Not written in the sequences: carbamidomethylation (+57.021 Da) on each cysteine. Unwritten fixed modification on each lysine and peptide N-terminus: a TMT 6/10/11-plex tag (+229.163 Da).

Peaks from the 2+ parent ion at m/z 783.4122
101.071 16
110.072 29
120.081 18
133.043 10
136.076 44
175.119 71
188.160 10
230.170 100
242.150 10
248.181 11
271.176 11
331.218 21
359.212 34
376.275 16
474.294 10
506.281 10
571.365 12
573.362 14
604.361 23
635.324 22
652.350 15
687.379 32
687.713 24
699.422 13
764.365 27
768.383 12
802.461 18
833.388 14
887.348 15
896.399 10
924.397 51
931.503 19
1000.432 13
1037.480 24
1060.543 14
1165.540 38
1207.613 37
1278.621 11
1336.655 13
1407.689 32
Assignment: EFEECIQIIR
P(correct): 99%
Chemical formula: C66[13C]4H113N16[15N]O21S
Mass error: -1.5 ppm
Bond coverage: 9 of 9
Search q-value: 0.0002
Fragment matches:
| m/z | ion |
|---|---|
| 175.12 | y1 |
| 802.46 | y6 |
| 931.50 | y7 |
| 1060.54 | y8 |
| 1207.61 | y9 |
| 359.21 | b1 |
| 506.28 | b2 |
| 635.32 | b3 |
| 764.37 | b4 |
| 924.40 | b5 |
| 1037.48 | b6 |
| 1165.54 | b7 |
| 1278.62 | b8 |
| 271.18 | y2-17 |
| 331.22 | a1 |
| 896.40 | a5 |
| 242.15 | IQ internal |
| 101.07 | immonium Q |
| 120.08 | immonium F |
| 133.04 | immonium C(cam) |
| 230.17 | whole tag |

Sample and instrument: Source species: Staphylococcus aureus. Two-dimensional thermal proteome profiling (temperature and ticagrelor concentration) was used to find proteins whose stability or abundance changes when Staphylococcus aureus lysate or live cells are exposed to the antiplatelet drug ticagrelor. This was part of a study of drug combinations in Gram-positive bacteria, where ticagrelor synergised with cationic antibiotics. Sample details: tmt mix: ticagrelor doses and temperatures (2D thermal proteome profiling). The peptides come from proteins digested with trypsin. The instrument was Q Exactive.